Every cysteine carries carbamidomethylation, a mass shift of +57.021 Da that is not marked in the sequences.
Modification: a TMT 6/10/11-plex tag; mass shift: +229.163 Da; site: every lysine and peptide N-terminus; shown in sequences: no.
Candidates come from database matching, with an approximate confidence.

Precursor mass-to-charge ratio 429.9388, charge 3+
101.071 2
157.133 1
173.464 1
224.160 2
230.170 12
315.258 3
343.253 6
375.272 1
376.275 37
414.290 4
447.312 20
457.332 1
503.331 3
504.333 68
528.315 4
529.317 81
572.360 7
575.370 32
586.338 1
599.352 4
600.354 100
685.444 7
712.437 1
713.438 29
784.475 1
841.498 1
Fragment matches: 376.275 [y1 +K], 447.312 [y2 +A], 224.160 [y2^2], 504.333 [y3 +G], 575.370 [y4 +A], 343.253 [b1 +I], 414.290 [b2 +A], 529.317 [b3 +D], 600.354 [b4 +A], 713.438 [b5 +L], 784.475 [b6 +A], 841.498 [b7 +G], 315.258 [a1], 572.360 [a4], 685.444 [a5], 230.170 [whole tag]
Top hit: IADALAGAK
Certainty: 99%
Also possible: none close
Mods: only the fixed ones
Elemental formula: C52[13C]8H104N12[15N]2O16
Calculated mass: 1286.7964 Da
Protein's organism: Chaetomium thermophilum
Observed mass: 1286.795 Da

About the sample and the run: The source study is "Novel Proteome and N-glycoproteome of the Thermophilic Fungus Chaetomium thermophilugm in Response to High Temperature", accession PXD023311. The sample is from Thermochaetoides thermophila. Recorded for this sample: strain: CGMCC 3.17990; material: mycelium; medium: CCM medium; time: 3 days growth; temperature: 30, 50 and 55 °C mixed in one TMT set; fraction: 12. The protease here was trypsin. Mass spectrometer: Q Exactive Plus. Fragmentation method: HCD.